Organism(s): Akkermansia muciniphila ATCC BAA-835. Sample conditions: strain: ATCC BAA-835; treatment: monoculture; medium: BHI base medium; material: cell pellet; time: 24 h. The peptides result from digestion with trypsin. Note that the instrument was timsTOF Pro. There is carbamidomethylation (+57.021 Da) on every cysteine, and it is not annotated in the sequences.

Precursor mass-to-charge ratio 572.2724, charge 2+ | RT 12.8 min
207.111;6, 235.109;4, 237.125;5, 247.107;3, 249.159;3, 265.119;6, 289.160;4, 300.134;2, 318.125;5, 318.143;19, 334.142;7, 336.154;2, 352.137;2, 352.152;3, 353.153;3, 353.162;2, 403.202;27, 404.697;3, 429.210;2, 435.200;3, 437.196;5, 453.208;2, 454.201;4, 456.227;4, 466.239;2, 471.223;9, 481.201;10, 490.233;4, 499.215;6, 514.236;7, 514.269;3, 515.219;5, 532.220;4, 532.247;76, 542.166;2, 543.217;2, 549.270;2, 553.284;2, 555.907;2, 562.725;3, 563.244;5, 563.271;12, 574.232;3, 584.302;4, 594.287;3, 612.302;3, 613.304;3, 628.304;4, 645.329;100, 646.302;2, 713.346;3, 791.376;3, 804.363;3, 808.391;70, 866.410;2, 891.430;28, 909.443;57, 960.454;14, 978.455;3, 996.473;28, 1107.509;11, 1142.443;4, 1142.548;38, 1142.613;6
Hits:
1. FSTYLENGGR (prob. 0.99)
Chemical formula: C50H74N14O17; Theoretical neutral mass: 1142.5356 Da; Explained intensity: 75%; Backbone bonds with an ion: 7 of 9
Fragment assignments: 207.111: a2; 235.109: b2; 247.107: internal TY-H2O; 265.119: internal TY; 289.160: y3; 318.143: b3-H2O; 336.154: b3; 403.202: y4; 404.697: y7++; 471.223: a4; 481.201: b4-H2O; 490.233: y9-NH3++; 499.215: b4; 514.236: y5-H2O; 515.219: y5-NH3; 532.247: y5; 563.271: prec-H2O++; 584.302: a5; 594.287: b5-H2O; 612.302: b5; 628.304: y6-NH3; 645.329: y6; 791.376: y7-NH3; 808.391: y7; 891.430: y8-H2O; 909.443: y8; 978.455: y9-H2O; 996.473: y9